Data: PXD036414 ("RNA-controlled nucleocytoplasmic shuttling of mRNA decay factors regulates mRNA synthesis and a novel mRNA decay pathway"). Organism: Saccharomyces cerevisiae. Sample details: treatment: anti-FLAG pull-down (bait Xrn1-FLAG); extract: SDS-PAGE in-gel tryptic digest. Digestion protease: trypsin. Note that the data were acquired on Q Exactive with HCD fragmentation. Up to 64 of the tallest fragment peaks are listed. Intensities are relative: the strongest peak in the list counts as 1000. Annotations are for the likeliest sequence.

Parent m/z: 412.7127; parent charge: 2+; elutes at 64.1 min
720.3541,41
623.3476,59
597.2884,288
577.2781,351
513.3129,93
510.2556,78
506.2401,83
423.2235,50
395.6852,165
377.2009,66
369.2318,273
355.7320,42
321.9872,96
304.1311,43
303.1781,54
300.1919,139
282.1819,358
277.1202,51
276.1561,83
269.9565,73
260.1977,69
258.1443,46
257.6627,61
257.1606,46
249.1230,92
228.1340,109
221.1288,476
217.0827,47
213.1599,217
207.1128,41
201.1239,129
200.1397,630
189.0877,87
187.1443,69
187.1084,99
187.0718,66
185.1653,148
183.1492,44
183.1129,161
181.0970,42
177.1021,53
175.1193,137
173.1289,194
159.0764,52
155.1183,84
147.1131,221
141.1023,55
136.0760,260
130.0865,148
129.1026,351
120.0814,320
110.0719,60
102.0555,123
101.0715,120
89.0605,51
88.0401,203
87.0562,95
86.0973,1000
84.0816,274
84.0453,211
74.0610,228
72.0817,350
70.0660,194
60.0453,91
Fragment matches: 147.1131 (y1), 276.1561 (y2), 423.2235 (y3), 510.2556 (y4), 597.2884 (y5), 228.1340 (b2), 129.1026 (y1-H2O), 130.0865 (y1-NH3), 258.1443 (y2-H2O), 87.0562 (a1), 200.1397 (a2), 60.0453 (Imm-S), 84.0453 (Imm-E-H2O), 84.0816 (Imm-K-NH3), 86.0973 (Imm-L/I), 102.0555 (Imm-E), 120.0814 (Imm-F)
Top hit: NLSSFEK (0.98)
Mods: none; Calculated monoisotopic mass: 823.4076 Da; Precursor mass error: +4.0 ppm; Explained intensity: 41%; Species: Saccharomyces cerevisiae